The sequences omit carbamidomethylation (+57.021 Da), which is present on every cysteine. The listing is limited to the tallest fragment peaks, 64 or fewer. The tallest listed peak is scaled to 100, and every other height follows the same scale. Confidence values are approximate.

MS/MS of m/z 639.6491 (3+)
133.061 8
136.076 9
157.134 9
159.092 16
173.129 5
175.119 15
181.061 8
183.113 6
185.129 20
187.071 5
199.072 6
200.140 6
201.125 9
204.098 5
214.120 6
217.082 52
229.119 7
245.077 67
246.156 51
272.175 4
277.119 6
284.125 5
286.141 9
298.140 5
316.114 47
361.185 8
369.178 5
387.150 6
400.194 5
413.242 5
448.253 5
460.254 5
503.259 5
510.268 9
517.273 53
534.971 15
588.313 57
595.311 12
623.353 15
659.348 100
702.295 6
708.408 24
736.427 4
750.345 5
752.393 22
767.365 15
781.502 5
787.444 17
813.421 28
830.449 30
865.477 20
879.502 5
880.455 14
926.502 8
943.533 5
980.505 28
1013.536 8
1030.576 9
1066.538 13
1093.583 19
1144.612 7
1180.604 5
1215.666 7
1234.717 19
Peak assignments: 175.119 y1+ | 246.156 y2+ | 361.185 y3+ | 460.254 y4+ | 517.273 y5+ | 588.313 y6+ | 659.348 y7+ | 830.449 y8+ | 943.533 y9+ | 1144.612 y11+ | 245.077 b2+ | 316.114 b3+ | 387.150 b4+ | 702.295 b7+ | 813.421 y8-NH3+ | 926.502 y9-NH3+ | 1013.536 y10-NH3+ | 217.082 a2+ | 157.134 int LA-CO | 173.129 int SL-CO | 183.113 int SL-H2O | 185.129 int LA | 187.071 int AD | 201.125 int SL | 286.141 int VDA
Candidates:
* DEAADSLANSLK(carb)AAGVDAR (0.90)
Molecular formula: C77H129N25O32 | Precursor mass error: +1.0 ppm | Matched intensity: 61% | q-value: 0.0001 | Order not fixed by the main ion series: D1-E2, D5-L7, N9-S10

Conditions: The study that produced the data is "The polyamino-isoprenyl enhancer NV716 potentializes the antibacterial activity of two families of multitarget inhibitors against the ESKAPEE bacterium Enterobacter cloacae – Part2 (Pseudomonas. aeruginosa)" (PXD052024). Taxonomy: Pseudomonas aeruginosa BWHPSA046. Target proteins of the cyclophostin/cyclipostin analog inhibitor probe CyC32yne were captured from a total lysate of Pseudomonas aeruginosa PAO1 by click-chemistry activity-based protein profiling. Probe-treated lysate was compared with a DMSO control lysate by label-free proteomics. Experimental condition: strain: PAO1; material: total cell lysate; extract: streptavidin enrichment of desthiobiotin-clicked proteins. Proteins were digested with trypsin. Instrument: Q Exactive Plus. Peaks come from MaxQuant's processed lists, in which most multiply charged fragments are given as 1+.